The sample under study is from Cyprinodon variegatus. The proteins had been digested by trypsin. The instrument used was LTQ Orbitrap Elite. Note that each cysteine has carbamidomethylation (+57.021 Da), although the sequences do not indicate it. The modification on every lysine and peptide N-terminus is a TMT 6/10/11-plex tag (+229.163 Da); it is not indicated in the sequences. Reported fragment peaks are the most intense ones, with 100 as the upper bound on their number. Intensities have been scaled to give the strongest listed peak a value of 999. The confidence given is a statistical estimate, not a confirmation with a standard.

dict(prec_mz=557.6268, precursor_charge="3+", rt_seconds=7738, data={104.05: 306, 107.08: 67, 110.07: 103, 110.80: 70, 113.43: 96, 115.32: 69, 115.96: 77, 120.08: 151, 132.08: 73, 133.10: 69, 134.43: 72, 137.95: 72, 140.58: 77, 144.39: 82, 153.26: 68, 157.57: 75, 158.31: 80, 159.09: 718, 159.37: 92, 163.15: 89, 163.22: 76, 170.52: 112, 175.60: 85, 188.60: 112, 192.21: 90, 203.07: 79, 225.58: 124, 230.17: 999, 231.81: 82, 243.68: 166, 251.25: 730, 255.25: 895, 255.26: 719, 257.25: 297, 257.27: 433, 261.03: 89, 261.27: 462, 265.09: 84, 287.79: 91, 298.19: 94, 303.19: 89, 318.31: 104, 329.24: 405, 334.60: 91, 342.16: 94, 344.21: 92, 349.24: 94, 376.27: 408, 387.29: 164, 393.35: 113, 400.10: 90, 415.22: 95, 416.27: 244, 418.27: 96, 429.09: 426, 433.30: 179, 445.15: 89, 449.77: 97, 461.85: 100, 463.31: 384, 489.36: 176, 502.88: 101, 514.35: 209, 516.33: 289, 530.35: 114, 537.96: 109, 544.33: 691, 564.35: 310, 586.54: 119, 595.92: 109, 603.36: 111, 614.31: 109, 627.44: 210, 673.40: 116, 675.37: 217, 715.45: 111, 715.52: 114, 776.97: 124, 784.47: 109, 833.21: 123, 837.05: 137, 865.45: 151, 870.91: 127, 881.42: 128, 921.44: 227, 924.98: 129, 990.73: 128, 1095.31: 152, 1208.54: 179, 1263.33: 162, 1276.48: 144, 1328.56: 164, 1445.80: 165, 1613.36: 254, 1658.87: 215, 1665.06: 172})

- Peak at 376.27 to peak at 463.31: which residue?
  The residue matching the gap of 87.04 is serine (S), residue mass 87.03.

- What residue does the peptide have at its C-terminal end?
  Lysine, symbol K.

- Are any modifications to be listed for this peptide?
  Negative.

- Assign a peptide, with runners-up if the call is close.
  1. VSQMMDWTSK (confidence 99%)

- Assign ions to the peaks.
  immonium M 104.05, immonium W 159.09, tag ion 230.17, b1 329.24, y1 376.27, b2 416.27, y2 463.31, a3 516.33, b3 544.33, y3 564.35, b4 675.37, b6 921.44

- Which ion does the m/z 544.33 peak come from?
  m/z 544.33 is assigned as b3, that is, the first 3 residues (VSQ), charge 1+.

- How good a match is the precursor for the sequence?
  Calculated m/z 557.6264 implies an error of +0.7 ppm.